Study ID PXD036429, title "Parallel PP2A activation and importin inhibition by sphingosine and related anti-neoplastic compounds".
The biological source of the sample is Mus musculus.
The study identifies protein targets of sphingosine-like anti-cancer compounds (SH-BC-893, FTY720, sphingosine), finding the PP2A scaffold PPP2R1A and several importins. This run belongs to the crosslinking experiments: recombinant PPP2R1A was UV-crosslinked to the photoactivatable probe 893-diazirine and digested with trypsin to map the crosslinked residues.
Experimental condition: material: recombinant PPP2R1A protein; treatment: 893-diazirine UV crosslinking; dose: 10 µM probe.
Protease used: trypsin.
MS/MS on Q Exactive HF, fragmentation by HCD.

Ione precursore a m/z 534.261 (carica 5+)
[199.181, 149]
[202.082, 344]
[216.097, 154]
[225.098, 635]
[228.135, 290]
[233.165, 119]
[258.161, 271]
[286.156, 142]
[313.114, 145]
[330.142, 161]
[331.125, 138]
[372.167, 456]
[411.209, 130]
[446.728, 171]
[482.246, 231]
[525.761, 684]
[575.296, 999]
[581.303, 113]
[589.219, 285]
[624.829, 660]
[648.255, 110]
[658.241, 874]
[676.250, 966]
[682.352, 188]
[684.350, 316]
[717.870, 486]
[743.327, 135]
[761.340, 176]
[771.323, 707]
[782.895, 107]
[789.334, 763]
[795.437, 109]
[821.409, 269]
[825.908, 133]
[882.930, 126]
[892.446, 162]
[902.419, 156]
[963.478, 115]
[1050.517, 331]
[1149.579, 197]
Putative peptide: no peptide assigned
Observed mass: 2666.269 Da